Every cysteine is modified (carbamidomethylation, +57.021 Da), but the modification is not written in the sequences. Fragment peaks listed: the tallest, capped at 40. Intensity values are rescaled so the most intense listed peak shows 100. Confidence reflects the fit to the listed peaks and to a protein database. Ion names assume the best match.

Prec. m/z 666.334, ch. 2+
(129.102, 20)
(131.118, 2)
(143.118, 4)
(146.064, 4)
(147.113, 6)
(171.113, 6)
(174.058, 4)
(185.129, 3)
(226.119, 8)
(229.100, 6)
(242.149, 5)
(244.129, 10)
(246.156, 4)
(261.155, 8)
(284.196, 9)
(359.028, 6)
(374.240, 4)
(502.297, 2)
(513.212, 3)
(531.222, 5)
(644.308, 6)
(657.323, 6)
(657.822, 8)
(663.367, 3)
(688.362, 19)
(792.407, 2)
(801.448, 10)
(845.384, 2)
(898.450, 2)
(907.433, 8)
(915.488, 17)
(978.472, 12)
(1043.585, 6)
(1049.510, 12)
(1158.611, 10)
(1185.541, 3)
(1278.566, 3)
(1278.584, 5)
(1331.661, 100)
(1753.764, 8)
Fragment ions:
1331.661	precursor
129.102	y1-H2O
688.362	y6
915.488	y8
244.129	y2-NH3
801.448	y7
1158.611	y10
261.155	y2
657.822	precursor-NH3++
1043.585	y9
147.113	y1
657.323	precursor-H2O++
644.308	b5
531.222	b4
374.240	y3
146.064	a1
174.058	b1
513.212	b4-H2O
502.297	y4
Rank 1: (+42.01)-MDKNIGEQLNK 99%
Formula: C55H94N16O20S | Calculated monoisotopic mass: 1330.6551 Da | Bond coverage: 9 of 10 | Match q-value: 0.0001 | Source protein: TRAF family member-associated NF-kappa-B activator (TANK, Q92844) | Protein's organism: Homo sapiens | Order not fixed by the main ion series: G6-E7

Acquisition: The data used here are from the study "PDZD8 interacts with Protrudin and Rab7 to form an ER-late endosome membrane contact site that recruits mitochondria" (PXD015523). Sampled organism(s): Homo sapiens. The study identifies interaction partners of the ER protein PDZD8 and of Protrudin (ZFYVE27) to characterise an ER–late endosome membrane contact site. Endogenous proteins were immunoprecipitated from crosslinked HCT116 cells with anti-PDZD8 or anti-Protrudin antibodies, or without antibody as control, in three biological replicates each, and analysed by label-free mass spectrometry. Recorded for this sample: strain: HCT116; material: cells; treatment: DSP crosslinking; extract: immunoprecipitation, on-bead tryptic digest. The protease here was trypsin. The measurements were made on Q Exactive Plus. Fragments with a clear isotope pattern were recalculated as singly charged ions.